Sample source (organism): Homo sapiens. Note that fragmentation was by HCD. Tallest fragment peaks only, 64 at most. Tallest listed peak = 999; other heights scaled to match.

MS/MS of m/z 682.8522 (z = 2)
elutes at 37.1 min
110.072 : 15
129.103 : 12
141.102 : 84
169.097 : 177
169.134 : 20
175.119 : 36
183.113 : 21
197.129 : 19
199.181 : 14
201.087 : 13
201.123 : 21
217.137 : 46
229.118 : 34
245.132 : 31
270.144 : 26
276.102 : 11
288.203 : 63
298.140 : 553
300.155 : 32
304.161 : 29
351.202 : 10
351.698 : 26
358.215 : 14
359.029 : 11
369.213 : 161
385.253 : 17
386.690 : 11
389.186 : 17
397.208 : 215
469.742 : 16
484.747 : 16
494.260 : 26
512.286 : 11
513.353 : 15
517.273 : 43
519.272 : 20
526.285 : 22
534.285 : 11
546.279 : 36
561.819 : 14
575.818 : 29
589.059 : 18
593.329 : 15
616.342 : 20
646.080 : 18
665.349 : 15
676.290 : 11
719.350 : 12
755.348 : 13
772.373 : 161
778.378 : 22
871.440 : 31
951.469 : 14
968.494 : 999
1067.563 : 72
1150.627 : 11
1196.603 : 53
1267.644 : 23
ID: PAEVPVPEQGWR (prob. 99%)
Modifications: none
Elemental formula: C62H93N17O18
Theoretical neutral mass: 1363.6884 Da
Precursor error: +1.0 ppm
Share of listed intensity explained: 82%
Backbone bonds with an ion: 8 of 11
Source protein: Malonate--CoA ligase ACSF3, mitochondrial (ACSF3, Q4G176)
Protein positions: 182-193
Precursor neutral mass: 1363.690 Da
Residues whose order the peaks leave open: P7-E8, Q9-W11
Peak labels:
110.072 : 15 (n/a)
129.103 : 12 (n/a)
141.102 : 84 (a2)
169.097 : 177 (b2)
169.134 : 20 (int(VP-CO))
175.119 : 36 (y1)
183.113 : 21 (n/a)
197.129 : 19 (int(VP))
199.181 : 14 (n/a)
201.087 : 13 (int(AE))
201.123 : 21 (int(EV-CO))
217.137 : 46 (n/a)
229.118 : 34 (int(EV))
245.132 : 31 (n/a)
270.144 : 26 (a3)
276.102 : 11 (n/a)
288.203 : 63 (n/a)
298.140 : 553 (b3)
300.155 : 32 (int(AEV))
304.161 : 29 (n/a)
351.202 : 10 (n/a)
351.698 : 26 (n/a)
358.215 : 14 (n/a)
359.029 : 11 (n/a)
369.213 : 161 (a4)
385.253 : 17 (n/a)
386.690 : 11 (y6 2+)
389.186 : 17 (n/a)
397.208 : 215 (b4)
469.742 : 16 (n/a)
484.747 : 16 (y8 2+)
494.260 : 26 (b5)
512.286 : 11 (n/a)
513.353 : 15 (n/a)
517.273 : 43 (n/a)
519.272 : 20 (n/a)
526.285 : 22 (n/a)
534.285 : 11 (y9 2+)
546.279 : 36 (y4)
561.819 : 14 (n/a)
575.818 : 29 (n/a)
589.059 : 18 (n/a)
593.329 : 15 (b6)
616.342 : 20 (n/a)
646.080 : 18 (n/a)
665.349 : 15 (n/a)
676.290 : 11 (n/a)
719.350 : 12 (n/a)
755.348 : 13 (y6-NH3)
772.373 : 161 (y6)
778.378 : 22 (n/a)
871.440 : 31 (y7)
951.469 : 14 (y8-NH3)
968.494 : 999 (y8)
1067.563 : 72 (y9)
1150.627 : 11 (n/a)
1196.603 : 53 (y10)
1267.644 : 23 (y11)